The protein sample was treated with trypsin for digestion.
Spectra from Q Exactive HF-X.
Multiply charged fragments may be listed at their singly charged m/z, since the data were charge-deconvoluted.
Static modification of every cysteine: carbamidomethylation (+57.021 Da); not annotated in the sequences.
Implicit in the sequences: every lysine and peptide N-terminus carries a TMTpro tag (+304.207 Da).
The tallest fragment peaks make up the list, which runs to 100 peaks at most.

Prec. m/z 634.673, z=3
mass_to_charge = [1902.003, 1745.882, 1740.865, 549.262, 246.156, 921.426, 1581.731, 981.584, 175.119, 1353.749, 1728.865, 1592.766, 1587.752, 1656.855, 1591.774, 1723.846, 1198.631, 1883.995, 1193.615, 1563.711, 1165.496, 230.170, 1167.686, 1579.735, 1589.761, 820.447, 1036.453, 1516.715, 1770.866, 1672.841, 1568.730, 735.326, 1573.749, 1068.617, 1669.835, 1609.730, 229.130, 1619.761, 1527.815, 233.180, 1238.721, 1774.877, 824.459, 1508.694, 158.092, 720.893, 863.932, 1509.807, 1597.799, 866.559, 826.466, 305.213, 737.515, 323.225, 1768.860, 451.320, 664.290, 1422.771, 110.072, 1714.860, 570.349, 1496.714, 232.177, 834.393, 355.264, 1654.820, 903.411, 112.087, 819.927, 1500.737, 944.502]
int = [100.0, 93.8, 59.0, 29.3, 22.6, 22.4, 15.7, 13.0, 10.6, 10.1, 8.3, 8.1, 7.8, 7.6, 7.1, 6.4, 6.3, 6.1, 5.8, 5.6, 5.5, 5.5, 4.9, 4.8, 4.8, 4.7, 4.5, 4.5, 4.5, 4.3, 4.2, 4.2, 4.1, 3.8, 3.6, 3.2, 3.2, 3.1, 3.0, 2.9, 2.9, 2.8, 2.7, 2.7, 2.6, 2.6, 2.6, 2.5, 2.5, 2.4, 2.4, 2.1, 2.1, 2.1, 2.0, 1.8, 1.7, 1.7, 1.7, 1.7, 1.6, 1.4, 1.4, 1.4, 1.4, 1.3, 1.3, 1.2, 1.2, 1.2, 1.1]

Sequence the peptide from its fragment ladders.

From precursor m/z 634.673 and charge 3+, the neutral mass comes to 1900.997 Da.

y series, C-terminal residue first, counted from water plus a proton (19.018):
y1 175.119: +156.101 = R
y2 246.156: +71.037 = A
y ion 549.262: +303.106 = an open gap
y ion 664.290: +115.028 = D
y ion 735.326: +71.036 = A
y ion 834.393: +99.067 = V
y ion 921.426: +87.033 = S
y ion 1036.453: +115.027 = D
y ion 1165.496: +129.043 = E
Step from the final y ion to the whole peptide (MH+): 736.51 = K(+304.21) with the terminal +304.21

Reading from the N-terminal end, the b series starts at a proton (1.007):
b1 737.515: +736.508 = K(+304.21) with the terminal +304.21
b2 866.559: +129.044 = E
b3 981.584: +115.025 = D
b4 1068.617: +87.033 = S
b5 1167.686: +99.069 = V
b6 1238.721: +71.035 = A
b7 1353.749: +115.028 = D
b9 1527.815: +174.066 = tentatively S + S
b10 1656.855: +129.040 = E
Delta mass, final b ion to full peptide (MH+ minus water): 227.14 = a gap that may be A + R, or L/I + N, or Q + V (this step gives no order)

Combined: KEDSVAD[174.066 Da]EAR. These steps give only the mass of each gap.

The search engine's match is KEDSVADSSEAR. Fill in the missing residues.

174.066 Da is SS, whose residues add up to 174.064.
Its calculated mass is 1900.999 Da, and the precursor gives 1900.997.

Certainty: 99%
Assignments:
| m/z | ion |
|---|---|
| 112.087 | imm(R-NH3) |
| 158.092 | y1-NH3 |
| 175.119 | y1 |
| 229.130 | y2-NH3 |
| 246.156 | y2 |
| 305.213 | whole tag |
| 549.262 | y5 |
| 664.290 | y6 |
| 720.893 | b8^2 |
| 735.326 | y7 |
| 737.515 | b1 |
| 819.927 | b10-H2O^2 |
| 834.393 | y8 |
| 866.559 | b2 |
| 903.411 | y9-H2O |
| 921.426 | y9 |
| 981.584 | b3 |
| 1036.453 | y10 |
| 1068.617 | b4 |
| 1165.496 | y11 |
| 1167.686 | b5 |
| 1238.721 | b6 |
| 1353.749 | b7 |
| 1422.771 | b8-H2O |
| 1509.807 | b9-H2O |
| 1527.815 | b9 |
| 1656.855 | b10 |
| 1902.003 | precursor |